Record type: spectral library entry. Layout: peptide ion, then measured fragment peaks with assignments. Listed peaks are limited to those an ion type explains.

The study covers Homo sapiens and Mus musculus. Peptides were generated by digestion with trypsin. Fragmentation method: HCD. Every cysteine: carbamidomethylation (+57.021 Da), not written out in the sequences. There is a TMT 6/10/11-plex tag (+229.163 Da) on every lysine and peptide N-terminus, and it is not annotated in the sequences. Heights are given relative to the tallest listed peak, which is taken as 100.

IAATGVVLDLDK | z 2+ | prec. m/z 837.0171
(230.169,100) = whole tag
(315.259,22) = a1
(343.254,34) = b1
(376.275,64) = y1
(386.296,4) = a2
(414.291,27) = b2
(457.333,3) = a3
(485.328,21) = b3
(491.303,9) = y2
(558.380,4) = a4
(586.375,13) = b4
(604.386,29) = y3
(625.386,2) = b5-H2O
(643.396,18) = b5
(714.471,6) = a6
(719.412,10) = y4
(742.464,20) = b6
(832.495,13) = y5
(841.533,16) = b7
(931.564,12) = y6
(954.618,6) = b8
(1030.632,4) = y7
(1069.638,17) = b9
(1087.650,9) = y8
(1182.723,2) = b10
(1188.702,8) = y9
(1259.735,8) = y10
(1297.747,11) = b11
(1330.774,15) = y11
Confidence in the match: 99%

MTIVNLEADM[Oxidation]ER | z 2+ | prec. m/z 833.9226
(158.092,9) = y1-NH3
(175.119,46) = y1
(230.170,100) = whole tag
(286.150,7) = y2-H2O
(287.133,5) = y2-NH3
(304.161,15) = y2
(333.216,22) = a1
(361.211,32) = b1
(387.198,53) = y3-CH4SO
(434.263,5) = a2
(451.196,11) = y3
(462.258,40) = b2
(502.228,5) = y4-CH4SO
(547.350,7) = a3
(573.261,21) = y5-CH4SO
(575.341,37) = b3
(637.267,4) = y5
(674.409,19) = b4
(702.302,5) = y6-CH4SO
(788.449,28) = b5
(801.924,17) = p-CH4SO^2
(901.537,14) = b6
(902.534,15) = b6+i
(929.429,11) = y8-CH4SO
(1028.497,7) = y9-CH4SO
(1101.616,5) = b8
(1199.610,4) = b9-NH3
(1216.629,9) = b9
(1242.626,8) = y11-CH4SO
Confidence in the match: 99%

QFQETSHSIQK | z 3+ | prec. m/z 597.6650
(110.071,54) = Imm-H
(230.170,100) = whole tag
(330.234,6) = a1
(344.212,9) = y4-NH3^2
(358.228,18) = b1
(376.275,52) = y1
(412.253,5) = y5-H2O^2
(421.258,7) = y5^2
(421.760,8) = y5^2+i
(486.322,6) = y2-H2O
(487.307,10) = y2-NH3
(504.333,50) = y2
(535.267,5) = b7-H2O^2
(535.765,5) = b7-H2O^2+i
(578.782,10) = b8-H2O^2
(579.283,14) = b8-H2O^2+i
(587.787,13) = b8^2
(605.360,4) = a3
(617.417,28) = y3
(633.356,17) = b3
(704.449,49) = y4
(734.401,4) = a4
(762.397,23) = b4
(841.506,5) = y5
(863.444,16) = b5
(922.481,8) = a6
(932.464,13) = b6-H2O
(950.474,25) = b6
Confidence in the match: 99%